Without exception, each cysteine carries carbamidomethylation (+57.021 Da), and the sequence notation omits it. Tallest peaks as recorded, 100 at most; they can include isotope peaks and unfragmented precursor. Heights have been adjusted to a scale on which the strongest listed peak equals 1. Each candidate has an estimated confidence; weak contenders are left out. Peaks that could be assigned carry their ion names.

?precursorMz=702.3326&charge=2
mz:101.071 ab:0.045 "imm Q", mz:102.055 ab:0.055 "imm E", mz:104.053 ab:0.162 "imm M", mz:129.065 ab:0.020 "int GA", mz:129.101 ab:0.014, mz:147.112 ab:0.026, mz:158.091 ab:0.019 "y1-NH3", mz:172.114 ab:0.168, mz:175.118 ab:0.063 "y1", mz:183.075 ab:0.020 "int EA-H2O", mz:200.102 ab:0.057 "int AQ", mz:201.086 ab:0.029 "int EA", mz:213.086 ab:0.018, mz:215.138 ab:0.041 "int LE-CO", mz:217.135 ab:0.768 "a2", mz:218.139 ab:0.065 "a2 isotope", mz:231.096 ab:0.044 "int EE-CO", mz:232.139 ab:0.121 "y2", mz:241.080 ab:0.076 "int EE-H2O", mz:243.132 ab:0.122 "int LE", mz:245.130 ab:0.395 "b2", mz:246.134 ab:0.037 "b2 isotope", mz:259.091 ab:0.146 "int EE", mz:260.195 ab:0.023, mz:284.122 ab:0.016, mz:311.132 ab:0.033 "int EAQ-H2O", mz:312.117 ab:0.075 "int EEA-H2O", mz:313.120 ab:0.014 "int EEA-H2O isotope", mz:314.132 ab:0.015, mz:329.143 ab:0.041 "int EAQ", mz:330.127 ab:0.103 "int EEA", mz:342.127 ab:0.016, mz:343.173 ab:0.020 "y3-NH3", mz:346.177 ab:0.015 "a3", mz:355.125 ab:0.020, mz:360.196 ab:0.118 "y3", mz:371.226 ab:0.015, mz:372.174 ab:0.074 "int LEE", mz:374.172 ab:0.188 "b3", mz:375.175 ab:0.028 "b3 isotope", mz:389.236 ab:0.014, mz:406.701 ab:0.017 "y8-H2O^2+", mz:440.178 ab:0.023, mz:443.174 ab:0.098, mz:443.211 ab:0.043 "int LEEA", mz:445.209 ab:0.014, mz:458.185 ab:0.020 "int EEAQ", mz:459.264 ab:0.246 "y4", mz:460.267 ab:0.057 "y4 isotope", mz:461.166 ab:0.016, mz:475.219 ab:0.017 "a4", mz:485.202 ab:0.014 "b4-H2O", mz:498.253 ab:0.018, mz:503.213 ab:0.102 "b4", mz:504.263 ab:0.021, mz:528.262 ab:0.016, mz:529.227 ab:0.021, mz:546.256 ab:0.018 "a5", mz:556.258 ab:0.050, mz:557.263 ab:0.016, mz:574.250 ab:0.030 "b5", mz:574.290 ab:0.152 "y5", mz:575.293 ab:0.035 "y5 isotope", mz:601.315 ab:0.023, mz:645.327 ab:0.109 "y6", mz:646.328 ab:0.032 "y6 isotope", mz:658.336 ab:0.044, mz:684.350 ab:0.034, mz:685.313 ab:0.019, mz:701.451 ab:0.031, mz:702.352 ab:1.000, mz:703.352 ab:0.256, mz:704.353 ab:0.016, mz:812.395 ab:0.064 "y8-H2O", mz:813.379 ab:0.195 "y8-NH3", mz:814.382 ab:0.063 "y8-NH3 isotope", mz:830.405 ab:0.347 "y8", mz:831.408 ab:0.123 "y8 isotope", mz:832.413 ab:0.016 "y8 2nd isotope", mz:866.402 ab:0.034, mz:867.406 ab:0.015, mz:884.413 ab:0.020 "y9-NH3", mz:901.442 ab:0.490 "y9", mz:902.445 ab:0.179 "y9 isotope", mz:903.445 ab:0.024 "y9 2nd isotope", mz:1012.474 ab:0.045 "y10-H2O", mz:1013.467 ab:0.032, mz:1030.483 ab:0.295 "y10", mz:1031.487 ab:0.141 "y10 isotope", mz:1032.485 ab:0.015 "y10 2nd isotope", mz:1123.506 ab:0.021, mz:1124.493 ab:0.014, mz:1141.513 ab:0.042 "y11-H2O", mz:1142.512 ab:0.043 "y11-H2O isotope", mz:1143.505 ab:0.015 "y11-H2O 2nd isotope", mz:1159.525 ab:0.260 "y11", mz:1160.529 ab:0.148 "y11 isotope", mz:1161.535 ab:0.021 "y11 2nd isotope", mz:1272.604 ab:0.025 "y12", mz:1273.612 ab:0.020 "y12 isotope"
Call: MLEEAQGADVQGR (99%)
PTMs: none
Calculated monoisotopic mass: 1402.6511 Da
Precursor mass error: -0.3 ppm
Share of listed intensity explained: 75%
Bond coverage: 11 of 12
Organism: Sparus aurata

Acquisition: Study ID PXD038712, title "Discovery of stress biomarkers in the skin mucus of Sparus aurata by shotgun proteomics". Organism: Sparus aurata. Experimental condition: material: skin mucus; treatment: hypoxia. Enzyme used for proteolysis: trypsin. Mass spectrometer used: Q Exactive.